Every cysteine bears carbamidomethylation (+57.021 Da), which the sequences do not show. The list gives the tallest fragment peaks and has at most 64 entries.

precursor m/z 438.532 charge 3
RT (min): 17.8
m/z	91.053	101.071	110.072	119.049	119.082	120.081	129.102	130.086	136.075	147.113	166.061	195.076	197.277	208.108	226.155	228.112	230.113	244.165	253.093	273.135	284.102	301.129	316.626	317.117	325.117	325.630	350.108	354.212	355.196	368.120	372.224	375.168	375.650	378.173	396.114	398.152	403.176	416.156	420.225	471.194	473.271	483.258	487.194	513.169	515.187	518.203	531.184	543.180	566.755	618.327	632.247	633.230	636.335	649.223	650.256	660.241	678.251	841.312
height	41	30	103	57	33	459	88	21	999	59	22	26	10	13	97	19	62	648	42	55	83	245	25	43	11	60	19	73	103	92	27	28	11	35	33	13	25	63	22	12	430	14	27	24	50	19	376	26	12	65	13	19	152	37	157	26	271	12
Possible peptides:
- YHDDFYTQPK | 0.99
Modified residues: none
Chemical formula: C61H80N14O19
Calculated monoisotopic mass: 1312.5724 Da
Intensity explained: 86%
Source protein: Mannan endo-1,4-beta-mannosidase A (SMACR_08144, A0A8S8ZGC8)
Measured neutral mass: 1312.574 Da
Residues the ladder does not order: Y1-H2
Interpreted peaks: [(101.071, "immonium Q"), (110.072, "immonium H"), (120.081, "immonium F"), (129.102, "y1-H2O+"), (130.086, "y1-NH3+"), (136.075, "immonium Y"), (147.113, "y1+"), (226.155, "y2-H2O+"), (230.113, "int TQ"), (244.165, "y2+"), (253.093, "int HD"), (273.135, "a2+"), (301.129, "b2+"), (354.212, "y3-H2O+"), (355.196, "y3-NH3+"), (368.120, "int HDD"), (372.224, "y3+"), (416.156, "b3+"), (473.271, "y4+"), (513.169, "b4-H2O+"), (515.187, "int HDDF"), (531.184, "b4+"), (566.755, "y9-H2O++"), (618.327, "y5-H2O+"), (636.335, "y5+"), (650.256, "a5+"), (660.241, "b5-H2O+"), (678.251, "b5+"), (841.312, "b6+")]

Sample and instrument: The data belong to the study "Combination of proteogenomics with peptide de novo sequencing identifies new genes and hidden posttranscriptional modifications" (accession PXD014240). The specimen is from Sordaria macrospora. Experimental condition: strain: R19027 (wild type); genotype: wild type; genome: PRJNA391581; material: mycelium; time: 7 days; medium: BMM liquid medium; method: trypsin digestion, pH 8. Peptides were generated by digestion with trypsin.